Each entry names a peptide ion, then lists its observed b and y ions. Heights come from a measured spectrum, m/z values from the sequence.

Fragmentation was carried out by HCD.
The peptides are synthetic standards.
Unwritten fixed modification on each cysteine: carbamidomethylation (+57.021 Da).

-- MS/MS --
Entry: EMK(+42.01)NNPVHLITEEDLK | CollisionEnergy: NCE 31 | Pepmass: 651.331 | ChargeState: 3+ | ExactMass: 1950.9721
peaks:
moz=147.113, h=49, assignment=y1
moz=260.197, h=88, assignment=y2
moz=261.090, h=3, assignment=b2
moz=375.224, h=11, assignment=y3
moz=431.196, h=9, assignment=b3
moz=504.266, h=16, assignment=y4
moz=545.239, h=4, assignment=b4
moz=549.295, h=72, assignment=y9(2+)
moz=598.830, h=11, assignment=y10(2+)
moz=633.309, h=15, assignment=y5
moz=647.356, h=100, assignment=y11(2+)
moz=659.282, h=5, assignment=b5
moz=704.378, h=40, assignment=y12(2+)
moz=734.357, h=67, assignment=y6
moz=761.399, h=72, assignment=y13(2+)
moz=846.452, h=74, assignment=y14(2+)
moz=847.441, h=69, assignment=y7
moz=911.972, h=5, assignment=y15(2+)
moz=960.525, h=71, assignment=y8
moz=1097.584, h=71, assignment=y9
moz=1196.652, h=4, assignment=y10
moz=1293.705, h=26, assignment=y11

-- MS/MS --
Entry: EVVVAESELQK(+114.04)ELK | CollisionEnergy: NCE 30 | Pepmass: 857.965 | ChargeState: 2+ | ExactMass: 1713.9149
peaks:
moz=147.113, h=12, assignment=y1
moz=229.118, h=73, assignment=b2
moz=260.197, h=10, assignment=y2
moz=328.187, h=95, assignment=b3
moz=389.239, h=12, assignment=y3
moz=427.255, h=30, assignment=b4
moz=498.292, h=17, assignment=b5
moz=544.801, h=5, assignment=y8(2+)
moz=609.322, h=7, assignment=y9(2+)
moz=627.335, h=10, assignment=b6
moz=631.377, h=21, assignment=y4
moz=644.841, h=12, assignment=y10(2+)
moz=694.375, h=19, assignment=y11(2+)
moz=714.367, h=4, assignment=b7
moz=728.370, h=2, assignment=b12(2+)
moz=743.909, h=17, assignment=y12(2+)
moz=759.436, h=22, assignment=y5
moz=843.409, h=6, assignment=b8
moz=872.520, h=28, assignment=y6
moz=956.494, h=5, assignment=b9
moz=1001.563, h=19, assignment=y7
moz=1088.595, h=59, assignment=y8
moz=1217.637, h=55, assignment=y9
moz=1288.674, h=100, assignment=y10
moz=1387.743, h=37, assignment=y11
moz=1455.733, h=3, assignment=b12
moz=1486.811, h=9, assignment=y12

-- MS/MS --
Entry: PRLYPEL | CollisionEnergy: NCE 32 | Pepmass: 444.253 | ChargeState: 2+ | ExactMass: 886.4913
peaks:
moz=132.102, h=39, assignment=y1
moz=254.161, h=13, assignment=b2
moz=265.658, h=7, assignment=b4(2+)
moz=314.184, h=12, assignment=b5(2+)
moz=358.197, h=10, assignment=y3
moz=367.245, h=8, assignment=b3
moz=530.309, h=100, assignment=b4
moz=627.361, h=3, assignment=b5
moz=756.404, h=42, assignment=b6

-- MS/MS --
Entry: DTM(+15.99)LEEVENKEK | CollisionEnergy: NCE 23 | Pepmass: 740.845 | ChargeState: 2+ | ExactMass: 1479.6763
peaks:
moz=147.113, h=21, assignment=y1
moz=217.082, h=7, assignment=b2
moz=276.155, h=18, assignment=y2
moz=364.117, h=58, assignment=b3
moz=404.250, h=11, assignment=y3
moz=477.201, h=31, assignment=b4
moz=518.293, h=30, assignment=y4
moz=559.290, h=5, assignment=y9(2+)
moz=606.244, h=35, assignment=b5
moz=632.808, h=100, assignment=y10(2+)
moz=647.336, h=41, assignment=y5
moz=683.332, h=95, assignment=y11(2+)
moz=735.287, h=25, assignment=b6
moz=746.404, h=37, assignment=y6
moz=834.355, h=19, assignment=b7
moz=875.447, h=65, assignment=y7
moz=963.398, h=12, assignment=b8
moz=1004.490, h=68, assignment=y8
moz=1117.573, h=48, assignment=y9
moz=1264.609, h=6, assignment=y10
moz=1334.578, h=10, assignment=b11

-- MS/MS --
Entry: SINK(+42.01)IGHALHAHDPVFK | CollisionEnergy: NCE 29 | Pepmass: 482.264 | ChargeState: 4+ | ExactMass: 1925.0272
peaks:
moz=147.113, h=26, assignment=y1
moz=197.128, h=7, assignment=y3(2+)
moz=201.123, h=39, assignment=b2
moz=294.181, h=38, assignment=y2
moz=371.698, h=8, assignment=y6(2+)
moz=407.216, h=10, assignment=y7(2+)
moz=424.560, h=3, assignment=y11(3+)
moz=443.567, h=2, assignment=y12(3+)
moz=475.746, h=10, assignment=y8(2+)
moz=481.261, h=6, assignment=y13(3+)
moz=490.302, h=78, assignment=y4
moz=532.288, h=7, assignment=y9(2+)
moz=537.963, h=27, assignment=y14(3+)
moz=567.806, h=10, assignment=y10(2+)
moz=575.978, h=100, assignment=y15(3+)
moz=605.329, h=10, assignment=y5
moz=613.672, h=3, assignment=y16(3+)
moz=636.336, h=10, assignment=y11(2+)
moz=664.847, h=70, assignment=y12(2+)
moz=721.389, h=83, assignment=y13(2+)
moz=742.388, h=14, assignment=y6
moz=806.441, h=7, assignment=y14(2+)
moz=813.425, h=12, assignment=y7
moz=950.484, h=9, assignment=y8
moz=1063.568, h=3, assignment=y9
moz=1134.605, h=3, assignment=y10

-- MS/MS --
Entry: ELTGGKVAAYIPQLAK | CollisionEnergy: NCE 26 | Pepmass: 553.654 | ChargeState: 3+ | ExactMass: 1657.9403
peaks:
moz=147.113, h=1, assignment=y1
moz=218.150, h=1, assignment=y2
moz=243.134, h=6, assignment=b2
moz=278.676, h=18, assignment=y5(2+)
moz=331.234, h=4, assignment=y3
moz=335.218, h=3, assignment=y6(2+)
moz=459.293, h=2, assignment=y4
moz=556.345, h=100, assignment=y5
moz=629.880, h=1, assignment=y12(2+)
moz=658.390, h=8, assignment=y13(2+)
moz=669.429, h=12, assignment=y6
moz=708.914, h=36, assignment=y14(2+)
moz=765.456, h=2, assignment=y15(2+)
moz=827.462, h=4, assignment=b9
moz=832.493, h=10, assignment=y7
moz=903.530, h=7, assignment=y8
moz=974.567, h=8, assignment=y9
moz=990.525, h=8, assignment=b10
moz=1073.635, h=3, assignment=y10

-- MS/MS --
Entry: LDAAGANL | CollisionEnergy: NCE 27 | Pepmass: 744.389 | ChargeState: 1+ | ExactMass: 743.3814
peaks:
moz=229.118, h=42, assignment=b2
moz=246.145, h=62, assignment=y2
moz=300.155, h=86, assignment=b3
moz=317.182, h=25, assignment=y3
moz=371.193, h=36, assignment=b4
moz=374.203, h=27, assignment=y4
moz=428.214, h=73, assignment=b5
moz=499.251, h=100, assignment=b6
moz=613.294, h=25, assignment=b7

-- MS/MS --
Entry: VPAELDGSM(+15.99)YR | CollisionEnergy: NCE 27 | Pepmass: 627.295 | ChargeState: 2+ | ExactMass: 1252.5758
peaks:
moz=175.119, h=1, assignment=y1
moz=197.128, h=10, assignment=b2
moz=268.166, h=5, assignment=b3
moz=397.208, h=9, assignment=b4
moz=510.292, h=4, assignment=b5
moz=572.250, h=2, assignment=y4
moz=577.761, h=100, assignment=y10(2+)
moz=625.319, h=5, assignment=b6
moz=629.271, h=13, assignment=y5
moz=744.298, h=16, assignment=y6
moz=857.382, h=12, assignment=y7
moz=986.425, h=8, assignment=y8
moz=1057.462, h=14, assignment=y9
moz=1154.515, h=3, assignment=y10

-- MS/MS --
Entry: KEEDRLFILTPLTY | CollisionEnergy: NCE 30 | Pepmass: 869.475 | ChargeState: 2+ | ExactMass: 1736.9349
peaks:
moz=182.081, h=11, assignment=y1
moz=283.129, h=60, assignment=y2
moz=387.187, h=1, assignment=b3
moz=396.213, h=5, assignment=y3
moz=459.738, h=4, assignment=b7(2+)
moz=493.266, h=100, assignment=y4
moz=502.214, h=3, assignment=b4
moz=516.280, h=9, assignment=b8(2+)
moz=572.822, h=14, assignment=b9(2+)
moz=594.313, h=26, assignment=y5
moz=623.346, h=41, assignment=b10(2+)
moz=658.315, h=2, assignment=b5
moz=671.872, h=37, assignment=b11(2+)
moz=707.397, h=2, assignment=y6
moz=728.414, h=41, assignment=b12(2+)
moz=771.400, h=3, assignment=b6
moz=778.938, h=32, assignment=b13(2+)
moz=820.482, h=1, assignment=y7
moz=918.468, h=10, assignment=b7
moz=1031.552, h=20, assignment=b8
moz=1144.636, h=34, assignment=b9
moz=1236.735, h=2, assignment=y10
moz=1245.684, h=61, assignment=b10
moz=1455.821, h=5, assignment=b12